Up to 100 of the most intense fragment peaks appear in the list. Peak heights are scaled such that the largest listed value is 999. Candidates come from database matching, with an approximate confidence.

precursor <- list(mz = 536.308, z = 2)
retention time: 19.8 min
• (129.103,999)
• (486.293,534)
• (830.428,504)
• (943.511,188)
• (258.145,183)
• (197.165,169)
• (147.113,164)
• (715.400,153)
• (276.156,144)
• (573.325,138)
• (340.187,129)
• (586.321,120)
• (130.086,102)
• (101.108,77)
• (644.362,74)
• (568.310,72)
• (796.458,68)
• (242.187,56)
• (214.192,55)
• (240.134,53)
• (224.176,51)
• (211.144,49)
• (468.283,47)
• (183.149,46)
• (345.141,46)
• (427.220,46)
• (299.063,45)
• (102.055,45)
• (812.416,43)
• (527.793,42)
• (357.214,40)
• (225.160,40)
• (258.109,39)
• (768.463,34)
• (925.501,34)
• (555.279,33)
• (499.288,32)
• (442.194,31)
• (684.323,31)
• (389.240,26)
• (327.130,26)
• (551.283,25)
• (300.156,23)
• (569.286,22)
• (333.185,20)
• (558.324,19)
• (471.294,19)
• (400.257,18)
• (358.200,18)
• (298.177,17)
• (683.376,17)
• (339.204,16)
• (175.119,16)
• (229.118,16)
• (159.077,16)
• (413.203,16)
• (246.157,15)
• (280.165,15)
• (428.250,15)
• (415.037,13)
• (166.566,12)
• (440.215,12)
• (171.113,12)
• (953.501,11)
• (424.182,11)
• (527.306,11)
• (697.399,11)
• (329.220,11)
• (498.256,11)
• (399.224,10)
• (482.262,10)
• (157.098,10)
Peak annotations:
ion	m/z
a1	101.108
immonium E	102.055
y1-H2O	129.103
y1-NH3	130.086
y1	147.113
int(AS)	159.077
int(PL-CO)	183.149
int(PL)	211.144
a2	214.192
b2-H2O	224.176
b2-NH3	225.160
int(ID)	229.118
b2	242.187
int(DAA)	258.109
y2-H2O	258.145
y2	276.156
int(SPL-H2O)	280.165
int(SPL)	298.177
int(IDA)	300.156
a3	329.220
b7-H2O^2	333.185
b3-H2O	339.204
b3-NH3	340.187
int(DAAS)	345.141
b3	357.214
y7^2	358.200
y3	389.240
a4	400.257
int(SPLE)	427.220
b4	428.250
y4-H2O	468.283
a5	471.294
b5-NH3	482.262
y4	486.293
b5	499.288
precursor-H2O^2	527.306
precursor-NH3^2	527.793
a6	558.324
b6-H2O	568.310
y5	573.325
b6	586.321
y6	644.362
b7	683.376
y7	715.400
a8	768.463
b8	796.458
y8-H2O	812.416
y8	830.428
b9	925.501
y9	943.511
Candidate: KIDAASPLEK
Chance of being right: 99%
Mods: none | Calculated mass: 1070.5972 Da | Explained intensity: 89% | Observed mass: 1070.601 Da | Residues the ladder does not order: none

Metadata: Sample from Homo sapiens. Conditions of this sample: clinical group: histologically normal; time: adult; material: lung; extract: basic reversed-phase peptide fractionation; method: basic reversed-phase fractionation, LTQ Orbitrap Velos; fraction: 19. Fragment ions were generated by HCD.